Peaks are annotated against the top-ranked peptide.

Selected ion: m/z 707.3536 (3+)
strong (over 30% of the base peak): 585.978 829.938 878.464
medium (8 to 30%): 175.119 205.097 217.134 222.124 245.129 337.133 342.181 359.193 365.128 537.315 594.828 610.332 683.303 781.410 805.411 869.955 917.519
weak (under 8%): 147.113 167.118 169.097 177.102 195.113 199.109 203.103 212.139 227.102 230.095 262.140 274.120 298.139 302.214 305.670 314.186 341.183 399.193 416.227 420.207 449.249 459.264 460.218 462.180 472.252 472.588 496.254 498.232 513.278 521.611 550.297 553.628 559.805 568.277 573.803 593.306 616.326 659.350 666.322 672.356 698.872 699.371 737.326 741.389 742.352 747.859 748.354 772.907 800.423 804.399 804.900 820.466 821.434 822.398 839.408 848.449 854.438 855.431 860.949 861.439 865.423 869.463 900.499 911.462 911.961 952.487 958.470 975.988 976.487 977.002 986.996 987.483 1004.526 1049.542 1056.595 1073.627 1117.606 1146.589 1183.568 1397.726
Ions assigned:
175.119 y1
416.227 y4
513.278 y5
610.332 y6
305.670 y6(2+)
820.466 y8
917.519 y9
459.264 y9(2+)
1073.627 y10
537.315 y10(2+)
594.828 y11(2+)
659.350 y12(2+)
781.410 y14(2+)
829.938 y15(2+)
878.464 y16(2+)
585.978 y16(3+)
986.996 y18(2+)
205.097 b2
365.128 b3
462.180 b4
496.254 y5-NH3
593.306 y6-NH3
900.499 y9-NH3
1056.595 y10-NH3
1397.726 y13-NH3
698.872 y13-H2O(2+)
869.463 y16-H2O(2+)
869.955 y16-NH3(2+)
177.102 a2
337.133 a3
167.118 internal PP-CO
195.113 internal PP
199.109 internal PE-CO
217.134 internal PF-CO
227.102 internal PE
245.129 internal PF
342.181 internal PPF
498.232 internal PEDR
568.277 internal PPFPE
683.303 internal PPFPED
742.352 internal PFPEDR
699.371 y13-H2O(2+) iso1
Match: FGC(+57.02)PPFPEDRPPLPPPGSR
Probability: 0.99
PTMs: carbamidomethylation on C3; Theoretical neutral mass: 2119.0309 Da; Mass error: +3.8 ppm; Explained intensity: 74%; Cleavages seen: 14 of 18; Measured neutral mass: 2119.039 Da

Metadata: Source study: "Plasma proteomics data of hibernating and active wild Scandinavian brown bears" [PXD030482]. Organism(s): Ursus arctos arctos. Enzymatic digestion was performed using trypsin. For these measurements the instrument was Q Exactive HF and fragmentation was done by HCD.